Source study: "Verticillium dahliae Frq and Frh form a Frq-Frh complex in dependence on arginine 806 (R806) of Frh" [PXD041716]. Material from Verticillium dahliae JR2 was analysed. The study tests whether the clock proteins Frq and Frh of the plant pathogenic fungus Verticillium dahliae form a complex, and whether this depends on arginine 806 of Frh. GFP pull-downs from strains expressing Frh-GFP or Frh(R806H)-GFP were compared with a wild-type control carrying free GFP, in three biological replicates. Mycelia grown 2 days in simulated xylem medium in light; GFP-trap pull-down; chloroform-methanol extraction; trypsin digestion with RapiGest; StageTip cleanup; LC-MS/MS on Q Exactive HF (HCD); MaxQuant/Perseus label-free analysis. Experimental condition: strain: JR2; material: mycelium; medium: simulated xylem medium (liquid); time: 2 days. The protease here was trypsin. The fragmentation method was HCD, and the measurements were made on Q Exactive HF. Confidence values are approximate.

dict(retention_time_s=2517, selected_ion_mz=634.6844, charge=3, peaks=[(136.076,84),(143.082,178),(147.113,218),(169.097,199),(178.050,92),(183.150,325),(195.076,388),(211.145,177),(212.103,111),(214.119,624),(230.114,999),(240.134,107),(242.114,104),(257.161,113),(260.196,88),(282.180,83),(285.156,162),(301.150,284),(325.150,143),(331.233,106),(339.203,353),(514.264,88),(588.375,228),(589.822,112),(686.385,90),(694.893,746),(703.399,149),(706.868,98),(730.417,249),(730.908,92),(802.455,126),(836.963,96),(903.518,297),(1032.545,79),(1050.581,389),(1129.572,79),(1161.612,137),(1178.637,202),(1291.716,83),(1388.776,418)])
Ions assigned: y1 = 147.113; y2 = 260.196; y3 = 331.233; y5 = 588.375; y6 = 703.399; y7 = 802.455; y8 = 903.518; y9 = 1050.581; y10 = 1178.637; y10^2+ = 589.822; y11 = 1291.716; y12 = 1388.776; y12^2+ = 694.893; y13^2+ = 730.417; y16^2+ = 836.963; b2 = 230.114; b3 = 301.150; b6 = 514.264; y10-NH3 = 1161.612; b2-H2O = 212.103; internal AA = 143.082; internal AP = 169.097; internal PI-CO = 183.150; internal PI = 211.145; internal AAA = 214.119; internal AAP = 240.134; internal API = 282.180; internal AAAA = 285.156; internal PIQ = 339.203; internal PIQFTV = 686.385
ID: TQAAAAPIQFTVDKEALK, very strong, 99%
Molecular formula: C85H140N22O27
Cleavages seen: 14 of 17
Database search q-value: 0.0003
Neutral mass: 1901.031 Da